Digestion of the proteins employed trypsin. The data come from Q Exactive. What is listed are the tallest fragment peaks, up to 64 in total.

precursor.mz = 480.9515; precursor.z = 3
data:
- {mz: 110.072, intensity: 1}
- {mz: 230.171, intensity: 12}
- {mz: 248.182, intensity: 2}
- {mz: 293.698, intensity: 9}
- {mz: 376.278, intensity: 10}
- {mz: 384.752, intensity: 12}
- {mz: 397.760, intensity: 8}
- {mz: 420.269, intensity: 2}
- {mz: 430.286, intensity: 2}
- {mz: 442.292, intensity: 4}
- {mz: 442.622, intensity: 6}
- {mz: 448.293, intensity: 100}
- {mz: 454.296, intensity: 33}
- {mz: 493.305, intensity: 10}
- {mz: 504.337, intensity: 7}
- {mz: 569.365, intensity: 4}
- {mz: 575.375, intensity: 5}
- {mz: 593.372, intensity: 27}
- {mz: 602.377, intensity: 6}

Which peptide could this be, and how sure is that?
[TMT6plex]-SLRLS[Phospho]AQK[TMT6plex]
ID confidence: firm

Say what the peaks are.
mz,ion
376.278,y1
504.337,y2
575.375,y3
430.286,b2
293.698,b3++
569.365,b3-NH3
384.752,b5-H3PO4++
420.269,b6-H3PO4++
448.293,precursor-H3PO4+++
230.171,whole tag